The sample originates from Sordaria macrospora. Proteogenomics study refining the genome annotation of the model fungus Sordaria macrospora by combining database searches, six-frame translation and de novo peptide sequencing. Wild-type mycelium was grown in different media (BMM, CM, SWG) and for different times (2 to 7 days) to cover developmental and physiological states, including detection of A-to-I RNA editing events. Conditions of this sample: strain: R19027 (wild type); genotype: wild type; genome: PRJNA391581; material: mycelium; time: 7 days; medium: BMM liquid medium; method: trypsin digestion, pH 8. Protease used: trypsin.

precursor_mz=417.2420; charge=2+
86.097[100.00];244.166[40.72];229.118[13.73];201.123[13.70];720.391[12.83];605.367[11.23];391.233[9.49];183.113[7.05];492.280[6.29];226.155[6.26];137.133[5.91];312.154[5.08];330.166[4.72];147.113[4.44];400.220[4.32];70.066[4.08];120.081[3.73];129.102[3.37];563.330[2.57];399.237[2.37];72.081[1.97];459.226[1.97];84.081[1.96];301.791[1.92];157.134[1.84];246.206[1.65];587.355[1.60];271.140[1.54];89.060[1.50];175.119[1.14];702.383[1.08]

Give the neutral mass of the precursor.
The expression (m/z − 1.00728) × 2 evaluates to 832.469 Da.

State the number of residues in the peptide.
It has 7 residues.

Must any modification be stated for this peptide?
No, there is none to report.

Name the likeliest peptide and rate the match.
IDLTFPK, secure

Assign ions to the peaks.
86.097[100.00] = immonium L/I;244.166[40.72] = y2;229.118[13.73] = b2;201.123[13.70] = a2;720.391[12.83] = y6;605.367[11.23] = y5;391.233[9.49] = y3;183.113[7.05] = ?;492.280[6.29] = y4;226.155[6.26] = y2-18;137.133[5.91] = ?;312.154[5.08] = DLT-18 internal;330.166[4.72] = DLT internal;147.113[4.44] = y1;400.220[4.32] = ?;70.066[4.08] = immonium P;120.081[3.73] = immonium F;129.102[3.37] = y1-18;563.330[2.57] = ?;399.237[2.37] = ?;72.081[1.97] = ?;459.226[1.97] = ?;84.081[1.96] = immonium K-17;301.791[1.92] = ?;157.134[1.84] = ?;246.206[1.65] = ?;587.355[1.60] = y5-18;271.140[1.54] = ?;89.060[1.50] = ?;175.119[1.14] = ?;702.383[1.08] = y6-18

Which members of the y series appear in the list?
y1, y2, y3, y4, y5 and y6.